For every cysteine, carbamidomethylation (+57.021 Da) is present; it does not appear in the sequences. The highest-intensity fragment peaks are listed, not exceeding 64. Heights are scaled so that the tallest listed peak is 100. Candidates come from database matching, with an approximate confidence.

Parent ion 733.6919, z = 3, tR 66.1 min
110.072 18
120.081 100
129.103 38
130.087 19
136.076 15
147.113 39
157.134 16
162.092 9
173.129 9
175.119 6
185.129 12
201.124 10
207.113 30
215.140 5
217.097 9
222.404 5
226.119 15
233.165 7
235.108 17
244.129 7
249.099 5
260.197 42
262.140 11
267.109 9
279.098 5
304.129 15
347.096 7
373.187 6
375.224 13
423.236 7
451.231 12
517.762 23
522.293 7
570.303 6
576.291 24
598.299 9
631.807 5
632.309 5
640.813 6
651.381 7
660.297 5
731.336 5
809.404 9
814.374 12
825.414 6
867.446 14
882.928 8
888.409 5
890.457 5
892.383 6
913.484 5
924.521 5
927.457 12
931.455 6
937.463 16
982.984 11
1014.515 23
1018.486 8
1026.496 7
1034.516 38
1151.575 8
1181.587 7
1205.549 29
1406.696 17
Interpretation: FSSLDDKPQFPGASAEFIDK (99%)
PTMs: none; Formula: C100H147N23O33; Precursor error: +0.3 ppm; Share of listed intensity explained: 59%; Bonds covered: 13 of 19; Source protein: 2-oxoisovalerate dehydrogenase subunit alpha, mitochondrial (BCKDHA, P12694); Taxon: Homo sapiens; Precursor neutral mass: 2198.054 Da; Residues whose order the peaks leave open: S3-L4, D6-K7, P8-Q9, G12-A13, S14-E16
Fragment matches: immonium F at 120.08, y(1)-H2O at 129.10, y(1)-NH3 at 130.09, y(1) at 147.11, internal SL-CO at 173.13, internal SL at 201.12, a(2) at 207.11, b(2)-H2O at 217.10, internal PQ at 226.12, b(2) at 235.11, y(2)-H2O at 244.13, y(2) at 262.14, b(3)-H2O at 304.13, internal PQF at 373.19, y(3) at 375.22, y(10)(2+) at 517.76, y(4) at 522.29, internal PQFPGA at 598.30, b(11)(2+) at 631.81, b(11)(2+) 13C at 632.31, y(7) at 809.40, y(15)(2+) at 825.41, y(16)(2+) at 882.93, y(9) at 937.46, y(18)(2+) at 982.98, b(9) at 1018.49, y(19)(2+) at 1026.50, y(10) at 1034.52, y(11) at 1181.59, y(13) at 1406.70

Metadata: Source organism: Homo sapiens. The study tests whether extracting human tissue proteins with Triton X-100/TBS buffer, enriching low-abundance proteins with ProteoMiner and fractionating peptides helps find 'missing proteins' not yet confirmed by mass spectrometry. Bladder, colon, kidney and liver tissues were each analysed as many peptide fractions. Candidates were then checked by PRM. The fragments were produced by HCD.